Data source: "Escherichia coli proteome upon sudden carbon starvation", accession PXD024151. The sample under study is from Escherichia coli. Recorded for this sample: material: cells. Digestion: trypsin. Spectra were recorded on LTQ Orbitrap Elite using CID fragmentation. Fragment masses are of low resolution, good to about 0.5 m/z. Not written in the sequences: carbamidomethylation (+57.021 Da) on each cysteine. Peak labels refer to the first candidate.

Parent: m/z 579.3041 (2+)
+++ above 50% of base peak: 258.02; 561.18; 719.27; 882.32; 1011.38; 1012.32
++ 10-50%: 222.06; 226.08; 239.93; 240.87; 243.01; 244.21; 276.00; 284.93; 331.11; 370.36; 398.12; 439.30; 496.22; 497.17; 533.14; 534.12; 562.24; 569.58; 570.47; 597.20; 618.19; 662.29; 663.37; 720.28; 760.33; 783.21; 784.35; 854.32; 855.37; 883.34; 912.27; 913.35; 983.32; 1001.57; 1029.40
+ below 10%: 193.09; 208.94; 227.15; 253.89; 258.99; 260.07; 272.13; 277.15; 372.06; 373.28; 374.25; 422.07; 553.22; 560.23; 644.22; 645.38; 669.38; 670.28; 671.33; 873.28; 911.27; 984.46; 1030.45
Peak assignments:
258.02 → y2-H2O
276.00 → y2
284.93 → b2
398.12 → b3
422.07 → y3-NH3
496.22 → y4
561.18 → b4
562.24 → b4 M+1
597.20 → y5
644.22 → b5-H2O
662.29 → b5
663.37 → b5 M+1
719.27 → b6
720.28 → b6 M+1
760.33 → y6
854.32 → a7
873.28 → y7
882.32 → b7
883.34 → b7 M+1
1011.38 → b8
1012.32 → b8 M+1
Assignment: RQLYTGYEK
P(correct): 0.99
Mods: none
Precursor mass error: +5.2 ppm
Intensity explained: 59%
Bonds covered: 7 of 8
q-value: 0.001
Source protein: Citrate synthase (gltA, P0ABH7)
Neutral mass: 1156.594 Da
Residues the ladder does not order: R1-Q2